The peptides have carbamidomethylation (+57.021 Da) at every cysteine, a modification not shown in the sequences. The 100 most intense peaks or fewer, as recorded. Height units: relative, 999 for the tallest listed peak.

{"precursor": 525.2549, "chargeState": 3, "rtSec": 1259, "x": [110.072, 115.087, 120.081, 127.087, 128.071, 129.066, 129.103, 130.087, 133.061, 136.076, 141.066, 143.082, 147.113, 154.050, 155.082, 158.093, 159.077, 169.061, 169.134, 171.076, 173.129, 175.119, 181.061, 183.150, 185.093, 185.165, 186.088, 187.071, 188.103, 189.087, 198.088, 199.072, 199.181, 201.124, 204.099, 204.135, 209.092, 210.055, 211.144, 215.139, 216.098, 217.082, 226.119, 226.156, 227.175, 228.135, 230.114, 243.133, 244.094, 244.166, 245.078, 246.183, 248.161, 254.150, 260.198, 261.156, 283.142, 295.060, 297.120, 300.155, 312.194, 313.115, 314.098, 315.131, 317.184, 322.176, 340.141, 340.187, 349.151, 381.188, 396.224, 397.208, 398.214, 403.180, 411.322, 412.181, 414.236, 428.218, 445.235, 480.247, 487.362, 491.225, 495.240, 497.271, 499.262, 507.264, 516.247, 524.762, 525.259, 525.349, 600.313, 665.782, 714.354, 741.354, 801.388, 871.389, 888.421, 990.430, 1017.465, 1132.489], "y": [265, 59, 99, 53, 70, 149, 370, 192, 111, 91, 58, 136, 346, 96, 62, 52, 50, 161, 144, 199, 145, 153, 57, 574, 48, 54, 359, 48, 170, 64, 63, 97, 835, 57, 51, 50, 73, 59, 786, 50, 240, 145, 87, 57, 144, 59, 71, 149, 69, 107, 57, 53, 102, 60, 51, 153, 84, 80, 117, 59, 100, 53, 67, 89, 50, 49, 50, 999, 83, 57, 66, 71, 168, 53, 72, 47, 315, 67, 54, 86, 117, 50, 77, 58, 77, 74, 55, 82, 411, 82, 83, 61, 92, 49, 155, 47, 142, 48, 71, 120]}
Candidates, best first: {"LINTDESSNTTHNK": "firm, 99%"}
Formula: C63H104N20O27
Calculated monoisotopic mass: 1572.7380 Da
Backbone bonds with an ion: 11 of 13
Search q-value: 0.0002
Order taken from the database: N3-T4
Interpreted peaks: a2 at 199.181, y1-H2O at 129.103, y1 at 147.113, imm H at 110.072, y1-NH3 at 130.087, y3 at 398.214, y7 at 801.388, y2 at 261.156, b2 at 227.175, y8 at 888.421, y10 at 1132.489, y6 at 714.354, y5 at 600.313, y4 at 499.262, y9 at 1017.465, y12-NH3++ at 665.782, y3-NH3 at 381.188, y8-NH3 at 871.389

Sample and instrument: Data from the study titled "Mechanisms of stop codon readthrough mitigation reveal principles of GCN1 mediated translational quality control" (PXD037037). Species listed for the study: Caenorhabditis elegans and Homo sapiens. Peptides were generated by digestion with trypsin. Mass spectrometer Q Exactive HF, fragmentation HCD.